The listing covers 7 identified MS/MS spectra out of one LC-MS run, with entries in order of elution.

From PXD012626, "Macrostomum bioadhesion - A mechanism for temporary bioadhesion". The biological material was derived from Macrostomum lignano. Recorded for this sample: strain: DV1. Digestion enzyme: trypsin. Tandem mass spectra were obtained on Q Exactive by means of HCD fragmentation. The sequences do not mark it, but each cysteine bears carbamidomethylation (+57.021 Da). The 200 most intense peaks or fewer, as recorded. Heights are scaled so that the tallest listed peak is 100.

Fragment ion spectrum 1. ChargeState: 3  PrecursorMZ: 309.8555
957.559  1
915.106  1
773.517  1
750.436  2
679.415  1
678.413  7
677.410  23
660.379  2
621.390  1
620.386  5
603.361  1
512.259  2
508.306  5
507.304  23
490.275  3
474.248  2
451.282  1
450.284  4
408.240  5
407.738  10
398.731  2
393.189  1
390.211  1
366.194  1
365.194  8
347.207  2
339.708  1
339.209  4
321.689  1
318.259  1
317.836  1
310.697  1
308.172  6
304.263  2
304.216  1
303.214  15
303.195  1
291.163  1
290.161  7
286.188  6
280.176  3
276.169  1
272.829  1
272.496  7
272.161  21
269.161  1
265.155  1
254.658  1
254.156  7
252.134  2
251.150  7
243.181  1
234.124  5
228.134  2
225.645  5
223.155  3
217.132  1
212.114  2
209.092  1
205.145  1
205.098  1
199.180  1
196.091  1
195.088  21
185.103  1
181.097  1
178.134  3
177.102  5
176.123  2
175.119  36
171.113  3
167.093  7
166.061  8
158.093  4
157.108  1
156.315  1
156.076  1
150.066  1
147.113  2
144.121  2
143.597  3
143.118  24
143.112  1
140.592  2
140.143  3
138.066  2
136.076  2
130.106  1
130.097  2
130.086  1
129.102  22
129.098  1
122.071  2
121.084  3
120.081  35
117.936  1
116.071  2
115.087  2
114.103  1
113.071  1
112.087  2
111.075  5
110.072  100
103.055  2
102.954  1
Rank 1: IHGIGFKR
Posterior probability: 0.99
Ions assigned: [(175.119, "y1"), (303.214, "y2"), (450.284, "y3"), (225.645, "y3^2"), (507.304, "y4"), (254.156, "y4^2"), (620.386, "y5"), (677.410, "y6"), (339.209, "y6^2"), (407.738, "y7^2"), (272.161, "y7^3"), (251.150, "b2"), (308.172, "b3"), (157.108, "y1-18"), (158.093, "y1-17"), (286.188, "y2-17"), (143.597, "y2-17^2"), (217.132, "y3-17^2"), (490.275, "y4-17"), (603.361, "y5-17"), (660.379, "y6-17"), (290.161, "b3-18"), (223.155, "a2"), (280.176, "a3"), (143.118, "int. GI-28"), (167.093, "int. HG-28"), (171.113, "int. GI"), (177.102, "int. GF-28"), (195.088, "int. HG"), (205.098, "int. GF"), (228.134, "int. GIG"), (276.169, "int. FK"), (365.194, "int. HGIG"), (110.072, "immonium H"), (112.087, "immonium R-17"), (120.081, "immonium F"), (111.075, "immonium H iso1"), (121.084, "immonium F iso1"), (144.121, "int. GI-28 iso1"), (176.123, "y1 iso1"), (196.091, "int. HG iso1"), (254.658, "y4^2 iso1"), (272.496, "y7^3 iso1"), (272.829, "y7^3 iso2"), (291.163, "b3-18 iso1"), (304.216, "y2 iso1"), (339.708, "y6^2 iso1"), (366.194, "int. HGIG iso1"), (408.240, "y7^2 iso1"), (508.306, "y4 iso1"), (621.390, "y5 iso1"), (678.413, "y6 iso1"), (679.415, "y6 iso2")]

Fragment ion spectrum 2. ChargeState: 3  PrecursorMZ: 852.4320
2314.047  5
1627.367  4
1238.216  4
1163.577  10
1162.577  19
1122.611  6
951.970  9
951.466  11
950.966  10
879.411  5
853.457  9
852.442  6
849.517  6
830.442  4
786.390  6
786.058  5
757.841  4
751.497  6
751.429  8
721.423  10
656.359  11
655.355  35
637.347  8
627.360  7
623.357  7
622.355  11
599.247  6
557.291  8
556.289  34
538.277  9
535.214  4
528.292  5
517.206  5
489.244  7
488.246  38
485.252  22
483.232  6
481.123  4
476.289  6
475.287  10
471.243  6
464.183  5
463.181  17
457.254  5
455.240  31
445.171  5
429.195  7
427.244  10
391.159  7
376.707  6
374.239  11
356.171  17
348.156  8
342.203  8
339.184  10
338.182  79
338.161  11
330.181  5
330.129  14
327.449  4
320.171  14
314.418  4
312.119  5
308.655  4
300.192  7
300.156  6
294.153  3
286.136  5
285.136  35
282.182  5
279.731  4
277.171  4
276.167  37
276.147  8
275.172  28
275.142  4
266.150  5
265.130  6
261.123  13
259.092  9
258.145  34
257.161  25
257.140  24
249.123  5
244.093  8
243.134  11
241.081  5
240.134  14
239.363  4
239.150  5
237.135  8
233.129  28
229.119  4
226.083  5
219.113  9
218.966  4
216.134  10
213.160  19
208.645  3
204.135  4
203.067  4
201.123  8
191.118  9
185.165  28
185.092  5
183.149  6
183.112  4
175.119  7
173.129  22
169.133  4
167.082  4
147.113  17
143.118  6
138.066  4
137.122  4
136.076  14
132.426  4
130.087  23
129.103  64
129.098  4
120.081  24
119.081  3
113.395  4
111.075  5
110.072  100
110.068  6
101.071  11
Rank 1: TVHFAVPYSDSTQGSEKVFTVQK
Posterior probability: 0.99
Ions assigned: [(147.113, "y1"), (275.172, "y2"), (374.239, "y3"), (475.287, "y4"), (622.355, "y5"), (721.423, "y6"), (849.517, "y7"), (1122.611, "y10"), (950.966, "y17^2"), (201.123, "b2"), (338.182, "b3"), (485.252, "b4"), (556.289, "b5"), (655.355, "b6"), (376.707, "b7^2"), (129.103, "y1-18"), (130.087, "y1-17"), (257.161, "y2-18"), (258.145, "y2-17"), (183.112, "b2-18"), (320.171, "b3-18"), (538.277, "b5-18"), (637.347, "b6-18"), (173.129, "a2"), (457.254, "a4"), (528.292, "a5"), (627.360, "a6"), (191.118, "int. FA-28"), (203.067, "int. SD"), (219.113, "int. FA"), (233.129, "int. PY-28"), (237.135, "int. VH"), (249.123, "int. FT"), (257.140, "int. HF-28"), (261.123, "int. PY"), (285.136, "int. HF"), (348.156, "int. PYS"), (356.171, "int. HFA"), (455.240, "int. VHFA"), (463.181, "int. PYSD"), (476.289, "int. KVFT"), (101.071, "immonium Q"), (110.072, "immonium H"), (120.081, "immonium F"), (136.076, "immonium Y"), (111.075, "immonium H iso1"), (286.136, "int. HF iso1"), (339.184, "b3 iso1"), (464.183, "int. PYSD iso1"), (557.291, "b5 iso1"), (623.357, "y5 iso1"), (656.359, "b6 iso1"), (951.466, "y17^2 iso1"), (951.970, "y17^2 iso2")]

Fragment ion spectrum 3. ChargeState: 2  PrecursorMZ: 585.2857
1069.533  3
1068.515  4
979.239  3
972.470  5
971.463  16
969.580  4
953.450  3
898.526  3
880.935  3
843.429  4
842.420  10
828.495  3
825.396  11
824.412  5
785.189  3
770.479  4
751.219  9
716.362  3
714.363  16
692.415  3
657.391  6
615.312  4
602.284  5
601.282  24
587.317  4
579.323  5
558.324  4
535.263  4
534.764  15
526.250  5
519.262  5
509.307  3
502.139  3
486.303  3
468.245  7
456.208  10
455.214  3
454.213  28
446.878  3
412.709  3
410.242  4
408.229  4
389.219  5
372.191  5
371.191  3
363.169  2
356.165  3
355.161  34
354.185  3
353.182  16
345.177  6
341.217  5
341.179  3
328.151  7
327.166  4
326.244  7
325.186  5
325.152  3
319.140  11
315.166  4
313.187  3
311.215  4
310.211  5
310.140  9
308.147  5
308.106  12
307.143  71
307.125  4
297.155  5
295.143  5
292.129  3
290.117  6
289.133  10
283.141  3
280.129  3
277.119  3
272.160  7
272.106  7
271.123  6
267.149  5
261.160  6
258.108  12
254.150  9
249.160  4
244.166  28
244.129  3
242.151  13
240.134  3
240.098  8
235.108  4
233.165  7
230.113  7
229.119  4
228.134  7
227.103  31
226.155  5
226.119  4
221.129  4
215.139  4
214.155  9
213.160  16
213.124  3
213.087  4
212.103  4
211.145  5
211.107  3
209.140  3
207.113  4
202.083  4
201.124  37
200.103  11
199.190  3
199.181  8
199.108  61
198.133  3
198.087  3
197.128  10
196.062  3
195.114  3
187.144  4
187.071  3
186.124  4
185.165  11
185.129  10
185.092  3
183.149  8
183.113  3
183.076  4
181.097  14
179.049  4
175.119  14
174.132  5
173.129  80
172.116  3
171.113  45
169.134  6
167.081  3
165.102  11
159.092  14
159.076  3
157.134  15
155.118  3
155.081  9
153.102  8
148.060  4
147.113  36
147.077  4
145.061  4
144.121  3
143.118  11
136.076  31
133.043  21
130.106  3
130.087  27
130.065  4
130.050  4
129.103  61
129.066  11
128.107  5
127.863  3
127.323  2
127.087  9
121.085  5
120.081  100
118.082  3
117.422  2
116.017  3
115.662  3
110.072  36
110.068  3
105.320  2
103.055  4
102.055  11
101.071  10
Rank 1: TPEQLFFCK
Posterior probability: 0.99
Ions assigned: [(147.113, "y1"), (307.143, "y2"), (454.213, "y3"), (601.282, "y4"), (714.363, "y5"), (842.420, "y6"), (971.463, "y7"), (1068.515, "y8"), (534.764, "y8^2"), (199.108, "b2"), (328.151, "b3"), (456.208, "b4"), (716.362, "b6"), (129.103, "y1-18"), (130.087, "y1-17"), (289.133, "y2-18"), (290.117, "y2-17"), (825.396, "y6-17"), (953.450, "y7-18"), (526.250, "y8-17^2"), (181.097, "b2-18"), (310.140, "b3-18"), (171.113, "a2"), (353.182, "int. EQL-18"), (355.161, "int. PEQ"), (371.191, "int. EQL"), (389.219, "int. QLF"), (408.229, "int. LFF"), (468.245, "int. PEQL"), (615.312, "int. PEQLF"), (101.071, "immonium Q"), (102.055, "immonium E"), (120.081, "immonium F"), (133.043, "immonium C(cam)"), (121.085, "immonium F iso1"), (172.116, "a2 iso1"), (308.147, "y2 iso1"), (354.185, "int. EQL-18 iso1"), (356.165, "int. PEQ iso1"), (455.214, "y3 iso1"), (535.263, "y8^2 iso1"), (602.284, "y4 iso1"), (843.429, "y6 iso1"), (972.470, "y7 iso1")]

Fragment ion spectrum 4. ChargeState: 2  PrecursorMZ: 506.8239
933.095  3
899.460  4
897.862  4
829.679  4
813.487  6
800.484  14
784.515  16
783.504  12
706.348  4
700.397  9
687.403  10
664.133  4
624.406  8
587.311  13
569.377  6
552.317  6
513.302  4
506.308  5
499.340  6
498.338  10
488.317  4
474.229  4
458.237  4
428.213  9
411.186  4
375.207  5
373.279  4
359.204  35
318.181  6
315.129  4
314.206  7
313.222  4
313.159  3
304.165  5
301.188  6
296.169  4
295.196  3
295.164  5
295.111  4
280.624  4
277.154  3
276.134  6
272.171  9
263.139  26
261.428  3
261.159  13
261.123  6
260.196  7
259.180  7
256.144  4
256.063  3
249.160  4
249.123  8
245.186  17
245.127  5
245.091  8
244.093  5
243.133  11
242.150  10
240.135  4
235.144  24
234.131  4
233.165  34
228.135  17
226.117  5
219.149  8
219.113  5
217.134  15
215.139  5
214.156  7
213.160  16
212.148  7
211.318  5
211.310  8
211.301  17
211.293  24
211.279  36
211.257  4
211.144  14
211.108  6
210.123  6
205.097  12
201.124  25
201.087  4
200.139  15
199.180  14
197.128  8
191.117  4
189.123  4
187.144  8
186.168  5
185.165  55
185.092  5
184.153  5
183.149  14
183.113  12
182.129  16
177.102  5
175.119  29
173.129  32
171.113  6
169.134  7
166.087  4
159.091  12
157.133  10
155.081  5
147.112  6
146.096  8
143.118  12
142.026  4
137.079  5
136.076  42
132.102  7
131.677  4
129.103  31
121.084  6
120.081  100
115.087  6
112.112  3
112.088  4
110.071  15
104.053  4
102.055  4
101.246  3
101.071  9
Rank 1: LVIANELLK
Posterior probability: 0.90
Ions assigned: [(147.112, "y1"), (260.196, "y2"), (373.279, "y3"), (687.403, "y6"), (800.484, "y7"), (213.160, "b2"), (129.103, "y1-18"), (185.165, "a2"), (102.055, "immonium E"), (186.168, "a2 iso1")]

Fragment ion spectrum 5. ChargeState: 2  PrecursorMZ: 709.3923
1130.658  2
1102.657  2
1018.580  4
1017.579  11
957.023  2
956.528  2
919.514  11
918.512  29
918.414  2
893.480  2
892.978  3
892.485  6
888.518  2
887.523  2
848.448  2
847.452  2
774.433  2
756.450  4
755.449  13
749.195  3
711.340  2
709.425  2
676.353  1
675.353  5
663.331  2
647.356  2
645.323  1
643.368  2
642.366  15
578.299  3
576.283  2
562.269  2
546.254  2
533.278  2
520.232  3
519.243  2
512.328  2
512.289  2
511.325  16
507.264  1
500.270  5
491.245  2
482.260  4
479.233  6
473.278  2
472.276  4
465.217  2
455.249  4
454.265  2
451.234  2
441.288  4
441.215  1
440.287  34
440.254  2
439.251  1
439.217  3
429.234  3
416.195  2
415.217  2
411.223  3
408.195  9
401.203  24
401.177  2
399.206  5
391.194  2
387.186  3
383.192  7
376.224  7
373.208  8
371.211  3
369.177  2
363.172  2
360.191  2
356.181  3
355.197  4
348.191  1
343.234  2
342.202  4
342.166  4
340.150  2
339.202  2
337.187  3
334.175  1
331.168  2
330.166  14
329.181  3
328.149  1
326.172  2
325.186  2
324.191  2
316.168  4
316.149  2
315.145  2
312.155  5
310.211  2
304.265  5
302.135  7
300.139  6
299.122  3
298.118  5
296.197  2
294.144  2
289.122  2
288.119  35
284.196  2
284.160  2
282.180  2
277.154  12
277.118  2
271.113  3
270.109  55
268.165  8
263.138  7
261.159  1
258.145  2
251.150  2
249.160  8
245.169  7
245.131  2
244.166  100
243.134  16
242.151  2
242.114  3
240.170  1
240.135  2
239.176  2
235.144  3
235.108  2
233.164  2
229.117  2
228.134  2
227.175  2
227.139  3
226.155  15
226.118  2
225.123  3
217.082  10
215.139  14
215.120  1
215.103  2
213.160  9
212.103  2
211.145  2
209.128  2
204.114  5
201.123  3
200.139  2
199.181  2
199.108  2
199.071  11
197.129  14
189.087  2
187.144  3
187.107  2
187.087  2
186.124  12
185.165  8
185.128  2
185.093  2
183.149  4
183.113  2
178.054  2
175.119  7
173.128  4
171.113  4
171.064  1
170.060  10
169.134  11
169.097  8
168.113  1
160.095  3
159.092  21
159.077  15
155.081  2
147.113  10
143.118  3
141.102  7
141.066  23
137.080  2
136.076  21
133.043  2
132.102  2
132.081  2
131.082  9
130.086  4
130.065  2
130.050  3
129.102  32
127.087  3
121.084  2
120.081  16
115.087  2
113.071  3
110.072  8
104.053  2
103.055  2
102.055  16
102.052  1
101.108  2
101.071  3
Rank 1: ASELVYIMAPVPK
Posterior probability: 0.99
Ions assigned: [(147.113, "y1"), (244.166, "y2"), (343.234, "y3"), (440.287, "y4"), (511.325, "y5"), (642.366, "y6"), (755.449, "y7"), (918.512, "y8"), (1017.579, "y9"), (1130.658, "y10"), (159.077, "b2"), (288.119, "b3"), (401.203, "b4"), (500.270, "b5"), (663.331, "b6"), (129.102, "y1-18"), (130.086, "y1-17"), (226.155, "y2-18"), (227.139, "y2-17"), (141.066, "b2-18"), (270.109, "b3-18"), (383.192, "b4-18"), (482.260, "b5-18"), (645.323, "b6-18"), (131.082, "a2"), (373.208, "a4"), (472.276, "a5"), (141.102, "int. AP-28"), (169.097, "int. AP"), (169.134, "int. PV-28"), (185.165, "int. LV-28"), (189.087, "int. SE-28"), (197.129, "int. PV"), (199.071, "int. SE-18"), (213.160, "int. LV"), (215.139, "int. EL-28"), (217.082, "int. SE"), (225.123, "int. EL-18"), (235.144, "int. VY-28"), (243.134, "int. EL"), (245.131, "int. IM"), (249.160, "int. YI-28"), (263.138, "int. VY"), (268.165, "int. APV"), (277.154, "int. YI"), (300.139, "int. MAP"), (312.155, "int. SEL-18"), (316.168, "int. IMA"), (324.191, "int. ELV-18"), (330.166, "int. SEL"), (342.202, "int. ELV"), (376.224, "int. LVY"), (399.206, "int. MAPV"), (408.195, "int. YIM"), (429.234, "int. SELV"), (479.233, "int. YIMA"), (507.264, "int. VYIM"), (101.108, "immonium K"), (102.055, "immonium E"), (104.053, "immonium M"), (136.076, "immonium Y"), (137.080, "immonium Y iso1"), (245.169, "y2 iso1"), (271.113, "b3-18 iso1"), (289.122, "b3 iso1"), (331.168, "int. SEL iso1"), (441.288, "y4 iso1"), (473.278, "a5 iso1"), (512.328, "y5 iso1"), (643.368, "y6 iso1"), (756.450, "y7 iso1"), (919.514, "y8 iso1"), (1018.580, "y9 iso1")]

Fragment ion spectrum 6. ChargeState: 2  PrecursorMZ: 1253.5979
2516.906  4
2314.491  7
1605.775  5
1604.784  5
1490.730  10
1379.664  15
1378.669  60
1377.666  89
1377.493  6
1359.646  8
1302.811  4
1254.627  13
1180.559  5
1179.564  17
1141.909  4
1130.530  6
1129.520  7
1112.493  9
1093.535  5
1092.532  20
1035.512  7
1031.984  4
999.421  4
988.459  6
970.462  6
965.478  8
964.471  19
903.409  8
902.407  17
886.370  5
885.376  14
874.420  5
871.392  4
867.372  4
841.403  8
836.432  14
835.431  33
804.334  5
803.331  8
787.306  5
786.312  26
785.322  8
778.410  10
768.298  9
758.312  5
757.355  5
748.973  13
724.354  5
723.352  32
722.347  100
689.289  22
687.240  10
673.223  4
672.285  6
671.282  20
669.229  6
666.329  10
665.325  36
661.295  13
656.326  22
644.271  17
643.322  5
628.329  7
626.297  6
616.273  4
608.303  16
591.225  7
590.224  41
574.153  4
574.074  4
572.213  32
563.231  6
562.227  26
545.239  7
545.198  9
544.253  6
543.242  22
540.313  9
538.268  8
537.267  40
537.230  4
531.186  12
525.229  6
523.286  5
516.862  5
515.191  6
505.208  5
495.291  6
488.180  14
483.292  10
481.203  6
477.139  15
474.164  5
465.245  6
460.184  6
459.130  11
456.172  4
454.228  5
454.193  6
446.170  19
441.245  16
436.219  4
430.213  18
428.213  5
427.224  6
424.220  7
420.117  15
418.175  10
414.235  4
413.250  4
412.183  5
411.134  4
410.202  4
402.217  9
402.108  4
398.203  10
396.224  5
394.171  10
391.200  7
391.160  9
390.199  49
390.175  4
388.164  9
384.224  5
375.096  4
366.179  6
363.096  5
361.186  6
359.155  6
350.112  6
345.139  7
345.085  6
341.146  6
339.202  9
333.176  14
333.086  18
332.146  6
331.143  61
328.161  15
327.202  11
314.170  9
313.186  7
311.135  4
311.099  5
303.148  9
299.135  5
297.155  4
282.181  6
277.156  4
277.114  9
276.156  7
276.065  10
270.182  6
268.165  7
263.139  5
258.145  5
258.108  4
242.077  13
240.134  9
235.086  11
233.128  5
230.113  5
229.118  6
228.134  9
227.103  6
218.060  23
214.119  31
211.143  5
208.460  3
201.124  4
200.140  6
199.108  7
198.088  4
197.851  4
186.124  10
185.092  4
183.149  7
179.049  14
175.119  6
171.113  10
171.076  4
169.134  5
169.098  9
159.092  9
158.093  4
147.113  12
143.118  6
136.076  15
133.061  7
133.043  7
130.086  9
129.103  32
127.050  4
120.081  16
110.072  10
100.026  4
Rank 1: GSDCGLVNVNIPTSGAEIGGAFGGEK
Posterior probability: 0.99
Ions assigned: [(147.113, "y1"), (276.156, "y2"), (333.176, "y3"), (390.199, "y4"), (537.267, "y5"), (608.303, "y6"), (665.325, "y7"), (722.347, "y8"), (835.431, "y9"), (964.471, "y10"), (1035.512, "y11"), (1092.532, "y12"), (1179.564, "y13"), (1377.666, "y15"), (1604.784, "y17"), (420.117, "b4"), (477.139, "b5"), (590.224, "b6"), (689.289, "b7"), (803.331, "b8"), (902.407, "b9"), (1129.520, "b11"), (129.103, "y1-18"), (130.086, "y1-17"), (258.145, "y2-18"), (1359.646, "y15-18"), (127.050, "b2-18"), (242.077, "b3-18"), (402.108, "b4-18"), (459.130, "b5-18"), (572.213, "b6-18"), (671.282, "b7-18"), (785.322, "b8-18"), (786.312, "b8-17"), (885.376, "b9-17"), (999.421, "b10-17"), (1112.493, "b11-17"), (562.227, "a6"), (661.295, "a7"), (143.118, "int. GL-28"), (171.113, "int. GL"), (183.149, "int. IP-28"), (186.124, "int. VN-28"), (199.108, "int. PT"), (200.140, "int. NI-28"), (211.143, "int. IP"), (214.119, "int. VN"), (218.060, "int. CG"), (228.134, "int. NI"), (258.108, "int. GAE"), (270.182, "int. GLV"), (276.065, "int. DC"), (313.186, "int. VNV"), (314.170, "int. AEI"), (327.202, "int. LVN"), (328.161, "int. NVN"), (331.143, "int. CGL"), (333.086, "int. DCG"), (345.085, "int. SDC-18"), (345.139, "int. SGAE"), (363.096, "int. SDC"), (384.224, "int. GLVN"), (391.160, "int. FGGE"), (430.213, "int. CGLV"), (441.245, "int. NVNI"), (446.170, "int. DCGL"), (543.242, "int. PTSGAE"), (120.081, "immonium F"), (133.043, "immonium C(cam)"), (332.146, "int. CGL iso1"), (391.200, "y4 iso1"), (538.268, "y5 iso1"), (563.231, "a6 iso1"), (591.225, "b6 iso1"), (666.329, "y7 iso1"), (672.285, "b7-18 iso1"), (723.352, "y8 iso1"), (724.354, "y8 iso2"), (804.334, "b8 iso1"), (836.432, "y9 iso1"), (903.409, "b9 iso1"), (965.478, "y10 iso1"), (1093.535, "y12 iso1"), (1130.530, "b11 iso1"), (1180.559, "y13 iso1"), (1378.669, "y15 iso1"), (1379.664, "y15 iso2"), (1605.775, "y17 iso1")]

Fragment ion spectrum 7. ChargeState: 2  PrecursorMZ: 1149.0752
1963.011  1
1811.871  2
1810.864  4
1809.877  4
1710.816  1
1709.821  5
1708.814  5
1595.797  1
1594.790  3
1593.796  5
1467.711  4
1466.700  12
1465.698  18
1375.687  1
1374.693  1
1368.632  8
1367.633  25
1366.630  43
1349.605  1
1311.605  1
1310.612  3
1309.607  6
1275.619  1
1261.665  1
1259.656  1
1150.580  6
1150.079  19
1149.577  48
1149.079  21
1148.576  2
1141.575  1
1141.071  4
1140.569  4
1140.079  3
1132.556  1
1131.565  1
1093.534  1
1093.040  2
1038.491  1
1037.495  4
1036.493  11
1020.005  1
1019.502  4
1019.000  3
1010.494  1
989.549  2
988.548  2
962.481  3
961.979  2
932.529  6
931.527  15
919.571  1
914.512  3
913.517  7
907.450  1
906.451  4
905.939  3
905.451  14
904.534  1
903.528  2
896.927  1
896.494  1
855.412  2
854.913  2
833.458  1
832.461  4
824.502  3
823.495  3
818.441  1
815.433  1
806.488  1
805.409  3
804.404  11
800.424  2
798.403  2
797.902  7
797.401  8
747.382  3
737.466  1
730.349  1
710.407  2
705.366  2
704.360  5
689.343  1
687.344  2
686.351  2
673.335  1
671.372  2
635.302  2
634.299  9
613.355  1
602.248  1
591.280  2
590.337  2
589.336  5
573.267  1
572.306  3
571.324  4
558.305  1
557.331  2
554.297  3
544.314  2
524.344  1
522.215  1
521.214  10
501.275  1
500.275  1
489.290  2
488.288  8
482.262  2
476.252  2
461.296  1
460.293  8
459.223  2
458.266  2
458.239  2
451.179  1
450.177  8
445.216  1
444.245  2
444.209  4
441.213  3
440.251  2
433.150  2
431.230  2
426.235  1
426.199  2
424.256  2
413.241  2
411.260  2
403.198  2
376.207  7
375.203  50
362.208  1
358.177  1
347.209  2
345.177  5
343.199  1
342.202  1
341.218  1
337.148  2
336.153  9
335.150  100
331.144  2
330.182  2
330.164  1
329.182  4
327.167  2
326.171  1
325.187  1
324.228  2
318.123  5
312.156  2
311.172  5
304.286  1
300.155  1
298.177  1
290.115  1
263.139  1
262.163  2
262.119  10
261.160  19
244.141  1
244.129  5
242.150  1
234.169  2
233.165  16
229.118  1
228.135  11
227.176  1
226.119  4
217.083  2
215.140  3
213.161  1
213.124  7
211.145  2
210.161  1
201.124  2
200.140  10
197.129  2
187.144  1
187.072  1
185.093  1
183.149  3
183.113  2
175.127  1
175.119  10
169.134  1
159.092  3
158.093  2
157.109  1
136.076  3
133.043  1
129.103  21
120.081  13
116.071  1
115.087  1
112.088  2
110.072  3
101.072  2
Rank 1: LFNLTDKVGCLMTGLLADCR
Posterior probability: 0.99
Ions assigned: [(175.119, "y1"), (335.150, "y2"), (450.177, "y3"), (521.214, "y4"), (634.299, "y5"), (747.382, "y6"), (804.404, "y7"), (905.451, "y8"), (1036.493, "y9"), (1309.607, "y11"), (1366.630, "y12"), (1465.698, "y13"), (1593.796, "y14"), (797.401, "y14^2"), (1708.814, "y15"), (854.913, "y15^2"), (1809.877, "y16"), (961.979, "y17^2"), (1019.000, "y18^2"), (261.160, "b2"), (375.203, "b3"), (488.288, "b4"), (589.336, "b5"), (704.360, "b6"), (832.461, "b7"), (931.527, "b8"), (988.548, "b9"), (1261.665, "b11"), (1963.011, "b18"), (157.109, "y1-18"), (158.093, "y1-17"), (318.123, "y2-17"), (433.150, "y3-17"), (1349.605, "y12-17"), (896.927, "y16-17^2"), (1010.494, "y18-17^2"), (358.177, "b3-17"), (571.324, "b5-18"), (572.306, "b5-17"), (686.351, "b6-18"), (815.433, "b7-17"), (913.517, "b8-18"), (1374.693, "b12-18"), (1375.687, "b12-17"), (233.165, "a2"), (347.209, "a3"), (460.293, "a4"), (903.528, "a8"), (1140.079, "precursor-18^2"), (1149.079, "precursor^2"), (187.072, "int. AD"), (187.144, "int. LT-28"), (197.129, "int. LT-18"), (200.140, "int. NL-28"), (215.140, "int. LT"), (217.083, "int. TD"), (227.176, "int. LL"), (228.135, "int. NL"), (244.129, "int. DK"), (262.119, "int. FN"), (290.115, "int. MTG"), (300.155, "int. LAD"), (311.172, "int. NLT-18"), (312.156, "int. LTD-18"), (327.167, "int. TDK-18"), (329.182, "int. NLT"), (330.164, "int. LTD"), (331.144, "int. GCL"), (343.199, "int. DKV"), (345.177, "int. TDK"), (403.198, "int. LMTG"), (413.241, "int. LLAD"), (444.209, "int. NLTD"), (444.245, "int. TDKV"), (476.252, "int. FNLT"), (112.088, "immonium R-17"), (120.081, "immonium F"), (133.043, "immonium C(cam)"), (234.169, "a2 iso1"), (262.163, "b2 iso1"), (336.153, "y2 iso1"), (376.207, "b3 iso1"), (445.216, "int. NLTD iso1"), (451.179, "y3 iso1"), (461.296, "a4 iso1"), (489.290, "b4 iso1"), (522.215, "y4 iso1"), (590.337, "b5 iso1"), (635.302, "y5 iso1"), (705.366, "b6 iso1"), (797.902, "y14^2 iso1"), (798.403, "y14^2 iso2"), (805.409, "y7 iso1"), (833.458, "b7 iso1"), (855.412, "y15^2 iso1"), (904.534, "a8 iso1"), (906.451, "y8 iso1"), (907.450, "y8 iso2"), (914.512, "b8-18 iso1"), (932.529, "b8 iso1"), (962.481, "y17^2 iso1"), (989.549, "b9 iso1"), (1019.502, "y18^2 iso1"), (1020.005, "y18^2 iso2"), (1037.495, "y9 iso1"), (1038.491, "y9 iso2"), (1149.577, "precursor^2 iso1"), (1150.079, "precursor^2 iso2"), (1150.580, "precursor^2 iso3"), (1310.612, "y11 iso1"), (1311.605, "y11 iso2"), (1367.633, "y12 iso1"), (1368.632, "y12 iso2"), (1466.700, "y13 iso1"), (1467.711, "y13 iso2"), (1594.790, "y14 iso1"), (1595.797, "y14 iso2"), (1709.821, "y15 iso1"), (1710.816, "y15 iso2")]